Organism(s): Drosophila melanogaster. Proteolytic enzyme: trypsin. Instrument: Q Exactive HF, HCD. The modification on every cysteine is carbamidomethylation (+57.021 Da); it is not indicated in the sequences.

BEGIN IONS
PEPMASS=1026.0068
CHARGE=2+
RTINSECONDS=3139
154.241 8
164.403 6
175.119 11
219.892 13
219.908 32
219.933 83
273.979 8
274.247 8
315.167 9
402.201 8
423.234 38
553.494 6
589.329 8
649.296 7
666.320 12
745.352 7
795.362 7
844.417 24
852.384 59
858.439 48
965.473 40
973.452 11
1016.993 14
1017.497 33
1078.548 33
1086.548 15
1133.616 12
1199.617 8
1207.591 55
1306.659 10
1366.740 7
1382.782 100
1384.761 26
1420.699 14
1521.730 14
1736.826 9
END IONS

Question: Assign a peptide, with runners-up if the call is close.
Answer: KGESQTNVEIIGEQDFTR (confidence 0.99)

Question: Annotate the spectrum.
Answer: 175.119 (y1) | 315.167 (b3) | 402.201 (b4) | 423.234 (y3) | 649.296 (y5-NH3) | 666.320 (y5) | 745.352 (b7) | 795.362 (y6) | 844.417 (b8) | 852.384 (y7) | 965.473 (y8) | 973.452 (b9) | 1016.993 (prec-H2O^2) | 1017.497 (prec-NH3^2) | 1078.548 (y9) | 1086.548 (b10) | 1199.617 (b11) | 1207.591 (y10) | 1306.659 (y11) | 1420.699 (y12) | 1521.730 (y13) | 1736.826 (y15)

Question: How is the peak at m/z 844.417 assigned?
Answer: m/z: 844.417 | Ion: b8 | Description: the first 8 residues (KGESQTNV), charge 1+

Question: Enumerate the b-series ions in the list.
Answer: b3, b4, b7, b8, b9, b10 and b11.

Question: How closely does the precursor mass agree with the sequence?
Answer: Against the calculated m/z of 1026.0056, the error is +1.1 ppm.

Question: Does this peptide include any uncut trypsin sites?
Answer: Missed after K1; count 1.